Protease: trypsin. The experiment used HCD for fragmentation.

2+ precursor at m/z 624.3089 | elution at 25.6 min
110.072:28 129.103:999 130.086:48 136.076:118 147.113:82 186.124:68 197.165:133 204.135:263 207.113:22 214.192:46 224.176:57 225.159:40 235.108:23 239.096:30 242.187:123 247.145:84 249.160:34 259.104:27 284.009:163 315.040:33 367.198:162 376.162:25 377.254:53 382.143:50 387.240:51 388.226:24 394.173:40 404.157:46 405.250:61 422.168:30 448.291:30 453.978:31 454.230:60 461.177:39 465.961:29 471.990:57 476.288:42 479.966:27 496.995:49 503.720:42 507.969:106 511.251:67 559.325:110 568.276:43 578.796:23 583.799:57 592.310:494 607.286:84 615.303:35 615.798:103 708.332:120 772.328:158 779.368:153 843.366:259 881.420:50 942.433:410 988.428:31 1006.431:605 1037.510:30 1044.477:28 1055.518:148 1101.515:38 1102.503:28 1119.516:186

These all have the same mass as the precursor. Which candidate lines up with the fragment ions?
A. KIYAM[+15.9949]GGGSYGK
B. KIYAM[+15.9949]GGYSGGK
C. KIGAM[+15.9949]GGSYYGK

It's A: KIYAM[+15.9949]GGGSYGK.

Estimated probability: 0.99
Interpreted peaks: [(129.103, "y1-H2O"), (130.086, "y1-NH3"), (136.076, "imm Y"), (147.113, "y1"), (186.124, "y2-H2O"), (204.135, "y2"), (207.113, "int. YA-CO"), (214.192, "a2"), (224.176, "b2-H2O"), (225.159, "b2-NH3"), (235.108, "int. YA"), (242.187, "b2"), (259.104, "int. GGGS"), (367.198, "y3"), (377.254, "a3"), (382.143, "int. YAM[+15.9949]"), (387.240, "b3-H2O"), (388.226, "b3-NH3"), (405.250, "b3"), (448.291, "a4"), (454.230, "y4"), (476.288, "b4"), (503.720, "y10++"), (511.251, "y5"), (559.325, "b5-CH4SO"), (568.276, "y6"), (592.310, "precursor-CH4SO++"), (607.286, "y7-H2O"), (615.303, "precursor-H2O++"), (615.798, "precursor-NH3++"), (708.332, "y8-CH4SO"), (772.328, "y8"), (779.368, "y9-CH4SO"), (843.366, "y9"), (881.420, "b9"), (942.433, "y10-CH4SO"), (988.428, "y10-H2O"), (1006.431, "y10"), (1037.510, "b11-CH4SO"), (1044.477, "b10"), (1055.518, "y11-CH4SO"), (1101.515, "b11"), (1119.516, "y11")]